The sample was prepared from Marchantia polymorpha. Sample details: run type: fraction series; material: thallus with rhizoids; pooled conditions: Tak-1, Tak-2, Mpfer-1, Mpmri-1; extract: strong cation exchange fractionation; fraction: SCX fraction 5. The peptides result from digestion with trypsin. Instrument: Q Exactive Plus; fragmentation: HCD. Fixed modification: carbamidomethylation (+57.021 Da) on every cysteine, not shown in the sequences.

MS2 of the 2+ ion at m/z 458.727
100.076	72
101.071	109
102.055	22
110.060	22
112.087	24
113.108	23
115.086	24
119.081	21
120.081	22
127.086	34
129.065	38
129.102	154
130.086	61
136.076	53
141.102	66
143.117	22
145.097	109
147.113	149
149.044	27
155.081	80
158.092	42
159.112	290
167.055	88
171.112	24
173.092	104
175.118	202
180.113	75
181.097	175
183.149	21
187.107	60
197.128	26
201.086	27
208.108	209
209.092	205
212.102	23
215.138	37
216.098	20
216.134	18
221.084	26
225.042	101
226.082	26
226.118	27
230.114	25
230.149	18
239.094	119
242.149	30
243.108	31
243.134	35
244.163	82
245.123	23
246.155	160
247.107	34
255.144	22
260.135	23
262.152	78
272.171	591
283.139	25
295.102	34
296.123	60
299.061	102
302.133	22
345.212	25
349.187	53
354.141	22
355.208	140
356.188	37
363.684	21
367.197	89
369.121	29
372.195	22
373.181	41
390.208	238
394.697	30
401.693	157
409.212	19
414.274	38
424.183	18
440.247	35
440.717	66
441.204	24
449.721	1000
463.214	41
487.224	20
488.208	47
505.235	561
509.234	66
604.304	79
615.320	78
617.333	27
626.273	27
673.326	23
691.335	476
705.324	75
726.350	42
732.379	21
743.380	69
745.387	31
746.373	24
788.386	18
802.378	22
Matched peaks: 449.721 = p-H2O++ | 505.235 = y4 | 691.335 = y6 | 159.112 = internal SV-CO | 390.208 = y3 | 208.108 = b2-H2O | 209.092 = b2-NH3 | 175.118 = y1 | 101.071 = a1 | 604.304 = y5 | 262.152 = y2 | 509.234 = b5-H2O | 187.107 = internal SV | 296.123 = b3-NH3 | 488.208 = y4-NH3 | 158.092 = y1-NH3 | 373.181 = y3-NH3 | 394.697 = y7++ | 226.118 = b2 | 112.087 = imm(R-NH3) | 673.326 = y6-H2O | 245.123 = y2-NH3 | 302.133 = internal SVD | 372.195 = y3-H2O | 487.224 = y4-H2O | 216.098 = internal QS | 788.386 = y7
Interpretation: QPSVDQSR (0.99)
Modifications: none
Monoisotopic mass: 915.4410 Da
Backbone bonds with an ion: 7 of 7
Precursor neutral mass: 915.439 Da
Stretches of unproven order: none